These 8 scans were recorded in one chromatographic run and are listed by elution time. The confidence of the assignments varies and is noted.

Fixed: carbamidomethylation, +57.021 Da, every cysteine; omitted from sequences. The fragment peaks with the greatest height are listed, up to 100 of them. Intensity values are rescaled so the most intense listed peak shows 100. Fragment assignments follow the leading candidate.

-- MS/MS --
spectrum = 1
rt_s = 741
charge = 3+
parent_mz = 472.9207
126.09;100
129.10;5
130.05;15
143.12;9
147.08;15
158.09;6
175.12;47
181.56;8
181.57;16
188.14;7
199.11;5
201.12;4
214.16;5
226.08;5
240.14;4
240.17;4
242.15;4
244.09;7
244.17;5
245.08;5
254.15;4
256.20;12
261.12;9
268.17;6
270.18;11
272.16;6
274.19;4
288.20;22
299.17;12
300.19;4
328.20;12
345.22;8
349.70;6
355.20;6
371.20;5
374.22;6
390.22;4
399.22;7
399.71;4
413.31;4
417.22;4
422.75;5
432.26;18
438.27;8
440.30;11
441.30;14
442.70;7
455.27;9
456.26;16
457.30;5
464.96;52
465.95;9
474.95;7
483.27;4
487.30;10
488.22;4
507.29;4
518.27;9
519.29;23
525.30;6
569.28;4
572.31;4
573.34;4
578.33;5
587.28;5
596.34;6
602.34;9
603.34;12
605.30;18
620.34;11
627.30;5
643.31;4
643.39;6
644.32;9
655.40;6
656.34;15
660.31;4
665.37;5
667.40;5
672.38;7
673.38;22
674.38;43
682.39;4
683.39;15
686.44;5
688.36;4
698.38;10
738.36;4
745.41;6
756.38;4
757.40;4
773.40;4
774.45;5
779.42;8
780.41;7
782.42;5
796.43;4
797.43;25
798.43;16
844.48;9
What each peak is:
y1: 175.12
y2: 345.22
y3: 432.26
y4: 519.29
y5: 620.34
b2: 268.17
b3: 438.27
b4: 525.30
b5: 596.34
y1-NH3: 158.09
y2-NH3: 328.20
b4-H2O: 507.29
b4-H2O^2: 254.15
b5-H2O: 578.33
a1: 143.12
a2: 240.17
immonium K(ac)-NH3: 126.09
Sequences that fit:
#1 K[+42.0106]PK[+42.0106]SASNTSSK[+42.0106]R: strong

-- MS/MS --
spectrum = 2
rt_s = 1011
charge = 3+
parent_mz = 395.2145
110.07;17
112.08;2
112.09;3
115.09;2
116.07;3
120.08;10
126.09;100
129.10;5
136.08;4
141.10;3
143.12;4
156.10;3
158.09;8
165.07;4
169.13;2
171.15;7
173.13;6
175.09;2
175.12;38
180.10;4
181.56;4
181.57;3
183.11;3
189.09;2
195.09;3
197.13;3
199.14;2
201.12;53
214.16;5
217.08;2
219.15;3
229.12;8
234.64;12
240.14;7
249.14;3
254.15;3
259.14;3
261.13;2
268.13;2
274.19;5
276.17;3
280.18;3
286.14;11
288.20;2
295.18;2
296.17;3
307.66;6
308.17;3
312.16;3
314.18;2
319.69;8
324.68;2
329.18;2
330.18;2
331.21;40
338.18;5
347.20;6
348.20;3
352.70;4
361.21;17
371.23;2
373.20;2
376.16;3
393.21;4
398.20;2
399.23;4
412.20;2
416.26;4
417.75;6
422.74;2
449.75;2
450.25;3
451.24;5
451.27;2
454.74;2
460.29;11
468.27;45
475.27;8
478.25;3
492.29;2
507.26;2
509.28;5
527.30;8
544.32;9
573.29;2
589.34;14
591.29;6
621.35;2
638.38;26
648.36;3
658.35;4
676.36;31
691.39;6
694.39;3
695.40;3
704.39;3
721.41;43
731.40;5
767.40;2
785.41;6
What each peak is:
y1: 175.12
y2: 274.19
y3: 331.21
y4: 468.27
y4^2: 234.64
y5: 638.38
y5^2: 319.69
y6: 785.41
y6^2: 393.21
y7^2: 449.75
y8^2: 507.26
b2: 286.14
b3: 399.23
y1-NH3: 158.09
y3-NH3: 314.18
y4-NH3: 451.24
y5-NH3: 621.35
y6-CH4SO: 721.41
y6-CH4SO^2: 361.21
y7-CH4SO^2: 417.75
y8-CH4SO^2: 475.27
b2-H2O: 268.13
a1: 143.12
a3: 371.23
internal DIM[+15.9949]: 376.16
immonium H: 110.07
immonium R-NH3: 112.09
immonium K(ac)-NH3: 126.09
Sequences that fit:
#1 K[+42.0106]DIM[+15.9949]K[+42.0106]HGVR: strong

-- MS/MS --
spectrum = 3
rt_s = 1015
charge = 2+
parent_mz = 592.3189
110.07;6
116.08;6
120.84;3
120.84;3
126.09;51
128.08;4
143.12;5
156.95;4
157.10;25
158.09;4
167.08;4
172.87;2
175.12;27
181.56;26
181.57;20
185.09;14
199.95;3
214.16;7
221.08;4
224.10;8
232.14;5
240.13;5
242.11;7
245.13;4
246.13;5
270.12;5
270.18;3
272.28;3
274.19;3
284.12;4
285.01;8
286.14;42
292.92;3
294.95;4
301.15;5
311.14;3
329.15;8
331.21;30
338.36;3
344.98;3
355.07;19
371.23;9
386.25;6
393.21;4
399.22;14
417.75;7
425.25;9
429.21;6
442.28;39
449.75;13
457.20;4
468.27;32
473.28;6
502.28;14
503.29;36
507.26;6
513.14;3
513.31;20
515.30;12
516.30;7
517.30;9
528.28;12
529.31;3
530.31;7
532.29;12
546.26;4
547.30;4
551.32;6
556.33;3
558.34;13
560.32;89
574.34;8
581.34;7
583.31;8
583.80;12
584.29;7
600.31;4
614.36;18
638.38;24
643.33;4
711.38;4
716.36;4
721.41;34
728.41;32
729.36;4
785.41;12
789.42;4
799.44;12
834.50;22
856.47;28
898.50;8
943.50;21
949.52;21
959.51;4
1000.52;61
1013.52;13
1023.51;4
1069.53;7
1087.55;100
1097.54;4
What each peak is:
y1: 175.12
y2: 274.19
y3: 331.21
y4: 468.27
y5: 638.38
y6: 785.41
y6^2: 393.21
y7: 898.50
y7^2: 449.75
y8: 1013.52
y8^2: 507.26
b2: 286.14
b3: 399.22
b4: 546.26
y1-NH3: 158.09
y6-CH4SO: 721.41
y7-CH4SO: 834.50
y7-CH4SO^2: 417.75
y8-CH4SO: 949.52
b6-CH4SO: 789.42
a1: 143.12
a3: 371.23
parent-CH4SO^2: 560.32
parent-H2O^2: 583.31
parent-NH3^2: 583.80
immonium H: 110.07
immonium K(ac)-NH3: 126.09
Sequences that fit:
#1 K[+42.0106]DIM[+15.9949]K[+42.0106]HGVR: strong

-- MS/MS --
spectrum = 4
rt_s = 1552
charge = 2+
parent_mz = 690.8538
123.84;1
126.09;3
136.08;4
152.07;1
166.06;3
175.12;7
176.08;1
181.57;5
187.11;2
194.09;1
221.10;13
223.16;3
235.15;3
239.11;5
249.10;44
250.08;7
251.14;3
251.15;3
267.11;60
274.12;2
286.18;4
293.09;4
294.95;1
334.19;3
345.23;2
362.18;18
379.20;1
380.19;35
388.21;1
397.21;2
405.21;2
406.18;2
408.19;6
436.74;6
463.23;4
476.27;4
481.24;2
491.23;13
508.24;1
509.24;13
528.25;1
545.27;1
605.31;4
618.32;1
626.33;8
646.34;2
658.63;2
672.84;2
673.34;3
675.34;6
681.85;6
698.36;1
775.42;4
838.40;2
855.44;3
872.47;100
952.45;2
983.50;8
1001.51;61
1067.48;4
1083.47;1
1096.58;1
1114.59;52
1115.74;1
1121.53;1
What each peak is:
y1: 175.12
y2: 345.23
y3: 476.27
y4: 605.31
y5: 775.42
y5^2: 388.21
y6: 872.47
y6^2: 436.74
y7: 1001.51
y8: 1114.59
y9^2: 626.33
b2: 267.11
b3: 380.19
b4: 509.24
y6-NH3: 855.44
y7-H2O: 983.50
y8-H2O: 1096.58
b2-H2O: 249.10
b3-H2O: 362.18
b4-H2O: 491.23
a2: 239.11
a4: 481.24
parent-H2O^2: 681.85
internal HI-CO: 223.16
internal HI: 251.15
internal EPK[+42.0106]-H2O: 379.20
internal EPK[+42.0106]: 397.21
internal PK[+42.0106]EM: 528.25
internal PK[+42.0106]EMK[+42.0106]: 698.36
immonium K(ac)-NH3: 126.09
Sequences that fit:
#1 EHIEPK[+42.0106]EMK[+42.0106]R: strong

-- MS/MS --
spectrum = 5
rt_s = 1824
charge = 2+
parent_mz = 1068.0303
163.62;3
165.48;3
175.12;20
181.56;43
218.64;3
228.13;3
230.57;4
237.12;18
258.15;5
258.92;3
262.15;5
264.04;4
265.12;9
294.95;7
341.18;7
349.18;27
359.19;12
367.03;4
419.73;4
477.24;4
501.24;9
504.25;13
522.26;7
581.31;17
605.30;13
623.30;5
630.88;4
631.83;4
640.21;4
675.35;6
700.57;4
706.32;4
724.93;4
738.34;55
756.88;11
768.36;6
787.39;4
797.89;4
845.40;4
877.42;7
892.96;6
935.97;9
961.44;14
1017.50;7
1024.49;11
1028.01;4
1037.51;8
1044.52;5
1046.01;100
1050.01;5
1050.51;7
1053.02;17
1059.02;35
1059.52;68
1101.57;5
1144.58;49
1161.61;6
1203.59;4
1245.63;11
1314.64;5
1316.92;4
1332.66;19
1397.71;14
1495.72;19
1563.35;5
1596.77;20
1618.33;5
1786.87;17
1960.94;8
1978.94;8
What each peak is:
y1: 175.12
y2: 262.15
y3: 349.18
y6: 738.34
y9: 1161.61
y9^2: 581.31
y10^2: 631.83
y11^2: 675.35
y12^2: 756.88
y15^2: 935.97
y16^2: 1017.50
b2: 265.12
b4: 522.26
b5: 623.30
b11: 1397.71
b14: 1786.87
b16: 1960.94
y7-NH3: 877.42
y9-NH3: 1144.58
y10-NH3: 1245.63
y11-NH3: 1332.66
y12-NH3: 1495.72
y13-NH3: 1596.77
b4-H2O: 504.25
b5-H2O: 605.30
b6-H2O: 768.36
a2: 237.12
parent-H2O^2: 1059.02
parent-NH3^2: 1059.52
internal SK[+42.0106]: 258.15
internal SK[+42.0106]T-H2O: 341.18
internal SK[+42.0106]T: 359.19
Sequences that fit:
#1 TYSK[+42.0106]TYSTPK[+42.0106]RPYESSR: strong

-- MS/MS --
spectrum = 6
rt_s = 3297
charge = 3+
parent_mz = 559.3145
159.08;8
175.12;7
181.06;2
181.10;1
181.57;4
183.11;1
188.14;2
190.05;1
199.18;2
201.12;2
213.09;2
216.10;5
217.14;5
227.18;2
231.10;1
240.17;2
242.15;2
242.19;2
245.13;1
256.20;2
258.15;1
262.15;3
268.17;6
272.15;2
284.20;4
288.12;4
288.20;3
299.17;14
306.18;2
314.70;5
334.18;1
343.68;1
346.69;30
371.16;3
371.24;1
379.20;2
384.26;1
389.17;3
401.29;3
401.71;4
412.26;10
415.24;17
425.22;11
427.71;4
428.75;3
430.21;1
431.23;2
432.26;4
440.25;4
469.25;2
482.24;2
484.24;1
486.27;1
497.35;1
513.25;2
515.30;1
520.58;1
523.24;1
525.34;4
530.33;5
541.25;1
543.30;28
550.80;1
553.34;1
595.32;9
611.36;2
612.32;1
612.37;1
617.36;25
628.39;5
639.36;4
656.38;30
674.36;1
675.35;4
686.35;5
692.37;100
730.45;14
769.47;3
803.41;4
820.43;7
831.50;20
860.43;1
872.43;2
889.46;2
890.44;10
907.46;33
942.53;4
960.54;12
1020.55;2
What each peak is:
y1: 175.12
y2: 262.15
y3: 425.22
y4: 595.32
y5: 692.37
y5^2: 346.69
y6: 820.43
y7: 907.46
y8: 1020.55
b2: 245.13
b3: 415.24
b4: 543.30
b4^2: 272.15
b5: 656.38
b6: 769.47
b7^2: 428.75
y5-H2O: 674.36
y5-NH3: 675.35
y6-NH3: 803.41
y6-H2O^2: 401.71
y7-H2O: 889.46
y7-NH3: 890.44
b5-NH3: 639.36
a2: 217.14
a4: 515.30
a5: 628.39
internal IS-H2O: 183.11
internal II-CO: 199.18
internal IS: 201.12
internal SQ: 216.10
internal II: 227.18
internal PK[+42.0106]-CO: 240.17
internal QI: 242.15
internal LK[+42.0106]-CO: 256.20
internal PK[+42.0106]: 268.17
internal LK[+42.0106]: 284.20
internal K[+42.0106]Q: 299.17
internal K[+42.0106]Y-CO: 306.18
internal K[+42.0106]Y: 334.18
internal LK[+42.0106]Q: 412.26
internal PK[+42.0106]Y: 431.23
internal LK[+42.0106]QI: 525.34
Sequences that fit:
#1 MLK[+42.0106]QIISQPK[+42.0106]YSR: strong

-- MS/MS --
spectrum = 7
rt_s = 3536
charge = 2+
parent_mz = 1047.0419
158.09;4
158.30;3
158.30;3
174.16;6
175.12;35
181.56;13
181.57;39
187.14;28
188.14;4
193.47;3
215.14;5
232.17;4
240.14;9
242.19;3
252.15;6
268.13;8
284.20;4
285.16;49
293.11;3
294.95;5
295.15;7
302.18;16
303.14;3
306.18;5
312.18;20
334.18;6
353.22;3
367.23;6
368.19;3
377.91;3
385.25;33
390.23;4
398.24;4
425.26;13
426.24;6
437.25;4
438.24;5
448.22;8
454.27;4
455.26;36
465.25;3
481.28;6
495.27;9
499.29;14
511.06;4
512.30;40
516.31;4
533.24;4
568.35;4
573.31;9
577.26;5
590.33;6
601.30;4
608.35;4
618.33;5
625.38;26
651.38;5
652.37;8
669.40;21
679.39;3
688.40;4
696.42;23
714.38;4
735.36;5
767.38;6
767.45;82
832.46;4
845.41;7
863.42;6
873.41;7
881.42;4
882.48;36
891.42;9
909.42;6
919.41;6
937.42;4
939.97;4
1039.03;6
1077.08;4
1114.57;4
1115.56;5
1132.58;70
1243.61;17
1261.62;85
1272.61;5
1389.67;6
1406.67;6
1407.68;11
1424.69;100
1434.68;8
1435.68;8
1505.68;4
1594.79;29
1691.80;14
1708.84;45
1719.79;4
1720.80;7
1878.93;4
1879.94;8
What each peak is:
y1: 175.12
y2: 312.18
y3: 425.26
y4: 512.30
y5: 625.38
y6: 696.42
y7: 767.45
y8: 882.48
y10: 1132.58
y11: 1261.62
y12: 1424.69
y13: 1594.79
y14: 1708.84
y15: 1878.93
y15^2: 939.97
b2: 215.14
b3: 385.25
b4: 499.29
b5: 669.40
b6: 832.46
y1-NH3: 158.09
y2-NH3: 295.15
y4-NH3: 495.27
y6-NH3: 679.39
y10-H2O: 1114.57
y10-NH3: 1115.56
y11-H2O: 1243.61
y12-H2O: 1406.67
y14-NH3: 1691.80
b3-H2O: 367.23
b4-H2O: 481.28
b5-H2O: 651.38
b5-NH3: 652.37
a2: 187.14
internal LK[+42.0106]: 284.20
internal K[+42.0106]N: 285.16
internal YE: 293.11
internal K[+42.0106]Y-CO: 306.18
internal K[+42.0106]Y: 334.18
internal LK[+42.0106]N: 398.24
internal NK[+42.0106]Y: 448.22
internal K[+42.0106]NK[+42.0106]: 455.26
internal LK[+42.0106]NK[+42.0106]: 568.35
internal NK[+42.0106]YE: 577.26
internal K[+42.0106]NK[+42.0106]Y: 618.33
y15 13C: 1879.94
Sequences that fit:
#1 TLK[+42.0106]NK[+42.0106]YESYDAALSLHR: strong

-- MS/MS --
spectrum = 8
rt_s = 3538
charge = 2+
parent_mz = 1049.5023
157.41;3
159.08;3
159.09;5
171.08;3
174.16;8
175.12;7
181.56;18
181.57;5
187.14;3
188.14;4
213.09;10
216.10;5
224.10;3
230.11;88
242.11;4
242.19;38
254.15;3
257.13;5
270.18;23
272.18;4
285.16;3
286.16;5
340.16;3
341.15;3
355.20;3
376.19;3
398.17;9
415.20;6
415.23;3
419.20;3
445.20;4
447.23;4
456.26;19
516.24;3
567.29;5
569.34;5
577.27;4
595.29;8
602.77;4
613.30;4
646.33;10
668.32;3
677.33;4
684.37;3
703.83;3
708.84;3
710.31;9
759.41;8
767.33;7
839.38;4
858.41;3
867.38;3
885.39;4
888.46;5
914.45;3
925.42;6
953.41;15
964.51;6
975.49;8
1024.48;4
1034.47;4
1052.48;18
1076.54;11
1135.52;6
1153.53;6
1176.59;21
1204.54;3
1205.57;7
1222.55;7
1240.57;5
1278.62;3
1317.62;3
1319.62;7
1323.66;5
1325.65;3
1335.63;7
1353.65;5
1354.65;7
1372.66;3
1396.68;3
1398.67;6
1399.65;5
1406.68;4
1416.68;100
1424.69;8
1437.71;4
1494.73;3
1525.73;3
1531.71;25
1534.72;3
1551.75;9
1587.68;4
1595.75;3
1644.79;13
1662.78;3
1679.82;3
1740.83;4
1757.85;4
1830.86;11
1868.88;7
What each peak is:
y1: 175.12
y7: 964.51
y9: 1176.59
y10: 1323.66
y11: 1437.71
y12: 1494.73
y13: 1551.75
y14: 1679.82
b3: 419.20
y13-NH3: 1534.72
y14-NH3: 1662.78
b3-CH4SO: 355.20
b8-CH4SO: 858.41
Sequences that fit:
#1 TM[+15.9949]K[+42.0106]QGGNFPDEEFK[+42.0106]TLR: weak

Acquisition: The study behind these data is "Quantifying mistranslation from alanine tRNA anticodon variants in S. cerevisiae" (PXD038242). The sample was sourced from Saccharomyces cerevisiae. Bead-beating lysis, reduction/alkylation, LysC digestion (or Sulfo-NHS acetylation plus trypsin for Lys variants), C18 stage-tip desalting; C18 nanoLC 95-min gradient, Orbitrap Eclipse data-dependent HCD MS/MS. Sample conditions: material: cells; medium: medium lacking leucine and uracil. Digested with trypsin. Tandem mass spectra were obtained on Orbitrap Eclipse by means of HCD fragmentation.